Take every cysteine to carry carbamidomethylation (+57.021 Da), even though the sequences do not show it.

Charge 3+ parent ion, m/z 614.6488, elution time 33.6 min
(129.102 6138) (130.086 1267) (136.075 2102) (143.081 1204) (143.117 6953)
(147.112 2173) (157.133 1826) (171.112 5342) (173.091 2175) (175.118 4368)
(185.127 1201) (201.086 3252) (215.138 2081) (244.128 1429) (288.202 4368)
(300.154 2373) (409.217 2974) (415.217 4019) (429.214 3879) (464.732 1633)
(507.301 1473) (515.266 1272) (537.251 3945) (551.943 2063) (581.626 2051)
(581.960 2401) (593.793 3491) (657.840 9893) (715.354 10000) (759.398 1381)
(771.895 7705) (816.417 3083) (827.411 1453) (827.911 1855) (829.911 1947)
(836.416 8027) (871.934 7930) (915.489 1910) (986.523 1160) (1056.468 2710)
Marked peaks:
y1 +R	175.118
y3 +SF	409.217
y8^2	537.251
y9^2 +I	593.793
y10^2 +K	657.840
y11^2 +D	715.354
y12^2 +L	771.895
y13^2 +E	836.416
y14^2 +A	871.934
y14^3	581.626
b2 +VA	171.112
b3 +E	300.154
y8-NH3	1056.468
y13-H2O^2	827.411
a2	143.117
internal-AE-CO	173.091
internal-AE	201.086
internal-IT	215.138
internal-DK	244.128
Y immonium	136.075
y14^3 isotope	581.960
y13-H2O^2 isotope	827.911
Plausible peptides:
1. VAELDKITYERDSFR, probability 0.99
Mods: none
Calculated mass: 1840.9319 Da
Taxon: Homo sapiens
Neutral mass: 1840.925 Da
Order not shown by the fragments: T8-D12, S13-F14

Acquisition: Sample from Homo sapiens. Digestion of the proteins employed trypsin. Fragmentation technique: HCD.